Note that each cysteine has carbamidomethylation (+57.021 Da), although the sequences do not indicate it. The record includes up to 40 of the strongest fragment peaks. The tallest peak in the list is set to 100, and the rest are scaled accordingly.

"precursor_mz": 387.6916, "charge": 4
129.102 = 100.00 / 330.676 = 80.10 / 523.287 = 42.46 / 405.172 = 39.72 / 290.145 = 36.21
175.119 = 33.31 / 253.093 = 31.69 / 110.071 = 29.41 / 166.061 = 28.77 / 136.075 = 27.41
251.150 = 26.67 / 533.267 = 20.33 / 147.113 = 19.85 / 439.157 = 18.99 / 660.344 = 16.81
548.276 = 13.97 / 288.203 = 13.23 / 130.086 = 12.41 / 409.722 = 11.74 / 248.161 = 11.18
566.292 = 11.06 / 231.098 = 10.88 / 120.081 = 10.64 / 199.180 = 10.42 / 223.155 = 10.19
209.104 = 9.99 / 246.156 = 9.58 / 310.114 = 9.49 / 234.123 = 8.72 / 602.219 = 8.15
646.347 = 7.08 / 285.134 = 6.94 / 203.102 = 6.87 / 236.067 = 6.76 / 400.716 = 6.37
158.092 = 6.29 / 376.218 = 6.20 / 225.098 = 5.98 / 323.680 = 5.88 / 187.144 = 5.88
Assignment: DHGEYKATLKDDR (99%)
PTMs: none | Matched intensity: 38% | Bonds covered: 10 of 12 | From protein: Myomesin-2 (MYOM2, P54296) | Observed mass: 1546.737 Da | Order not shown by the fragments: D1-H2, A7-T8
Ion assignments:
Imm-H: 110.071
Imm-Y: 136.075
y1-NH3: 158.092
y1: 175.119
a2: 225.098
b2: 253.093
y2: 290.145
b3: 310.114
y5²⁺: 323.680
y7-H2O²⁺: 400.716
y3: 405.172
y7²⁺: 409.722
b4: 439.157
y4: 533.267
b5: 602.219
y5: 646.347

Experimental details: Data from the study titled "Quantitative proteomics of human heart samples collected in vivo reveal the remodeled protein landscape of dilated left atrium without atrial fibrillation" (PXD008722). This sample is of Homo sapiens origin. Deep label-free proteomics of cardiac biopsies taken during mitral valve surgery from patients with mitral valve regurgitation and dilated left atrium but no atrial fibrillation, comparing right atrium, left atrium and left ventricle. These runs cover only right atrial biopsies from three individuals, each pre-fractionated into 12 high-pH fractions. Recorded for this sample: material: right atrium biopsy; clinical group: mitral valve regurgitation; fraction: 10. Protein cleavage by trypsin. Fragmentation by HCD; spectra measured on Q Exactive.